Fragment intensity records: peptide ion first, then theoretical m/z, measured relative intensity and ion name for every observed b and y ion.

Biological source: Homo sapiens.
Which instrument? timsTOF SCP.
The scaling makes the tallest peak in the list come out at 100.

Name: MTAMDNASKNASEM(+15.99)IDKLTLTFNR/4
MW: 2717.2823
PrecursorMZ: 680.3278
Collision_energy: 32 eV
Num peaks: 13
233.0954 77 b2
304.1326 78 b3
436.2303 39 y3
496.7980 73 y8^2
537.2780 22 y4
650.3621 11 y5
664.2429 52 b6
684.3712 62 y11^2
748.8925 39 y12^2
751.4097 100 y6
827.9271 54 y14^2
864.4938 71 y7
1107.6157 27 y9

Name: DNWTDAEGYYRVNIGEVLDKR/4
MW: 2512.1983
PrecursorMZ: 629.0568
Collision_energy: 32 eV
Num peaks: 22
230.0771 11 b2
303.2139 100 y2
315.7003 35 y5^2
380.2216 30 y6^2
408.7323 39 y7^2
416.1565 25 b3
418.2408 20 y3
465.2744 39 y8^2
522.2958 31 y9^2
531.3250 43 y4
630.3933 40 y5
649.8806 52 y11^2
731.4122 4 y12^2
735.8179 31 b12^2
759.4359 8 y6
812.9439 27 y13^2
816.4574 14 y7
841.4547 40 y14^2
905.9760 28 y15^2
941.4945 19 y16^2
999.0080 29 y17^2
1049.5319 12 y18^2

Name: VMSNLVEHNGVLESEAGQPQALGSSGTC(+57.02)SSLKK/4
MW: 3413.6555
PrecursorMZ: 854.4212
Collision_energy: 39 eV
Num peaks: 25
275.2078 68 y2
527.7635 79 y10^2
541.2584 30 b10^2
545.2752 42 b5
556.2742 42 y11^2
562.3559 41 y5
590.7926 40 b11^2
648.3348 33 y13^2
711.8559 51 b13^2
712.3641 54 y14^2
722.3865 17 y6
760.8905 100 y15^2
773.3862 16 b7
823.4342 35 y7
853.4305 73 y17^2
855.4118 54 b16^2
880.4557 53 y8
888.9491 67 y18^2
910.4451 15 b8
953.4704 78 y19^2
996.9864 45 y20^2
1054.5198 31 y10
1081.5095 49 b10
1180.5779 20 b11
1196.0946 30 y24^2

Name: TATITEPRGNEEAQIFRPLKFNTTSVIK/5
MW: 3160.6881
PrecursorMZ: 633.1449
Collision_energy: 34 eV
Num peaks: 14
260.1969 40 y2
274.1397 97 b3
381.7214 54 y7^2
446.2973 56 y4
547.3450 88 y5
648.3926 51 y6
762.4356 48 y7
775.9563 84 y13^2
832.4984 40 y14^2
896.5276 10 y15^2
909.5040 60 y8
927.4894 36 b9
932.0462 100 y16^2
957.9871 65 b17^2

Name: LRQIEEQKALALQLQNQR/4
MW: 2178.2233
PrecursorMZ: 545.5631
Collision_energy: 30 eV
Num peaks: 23
270.1924 49 b2
273.1432 32 y4^2
303.1775 33 y2
393.7145 47 y6^2
398.2510 24 b3
417.2205 100 y3
511.3351 33 b4
542.3171 57 y9^2
545.2791 57 y4
548.8091 23 b9^2
605.3511 33 b10^2
640.3777 59 b5
640.8697 58 b11^2
641.8831 34 y11^2
658.3631 33 y5
697.4117 51 b12^2
761.4410 11 b13^2
769.4203 62 b6
770.4337 20 y13^2
786.4217 14 y6
897.4789 23 b7
1096.6110 15 b9
1209.6949 25 b10

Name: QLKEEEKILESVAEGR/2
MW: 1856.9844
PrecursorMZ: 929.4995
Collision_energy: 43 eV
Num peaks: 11
361.1830 73 y3
499.2875 70 b4
531.2885 58 y5
618.3206 66 y6
628.3301 65 b5
747.3632 55 y7
757.3727 88 b6
860.4472 53 y8
885.4677 12 b7
973.5313 95 y9
1111.6357 100 b9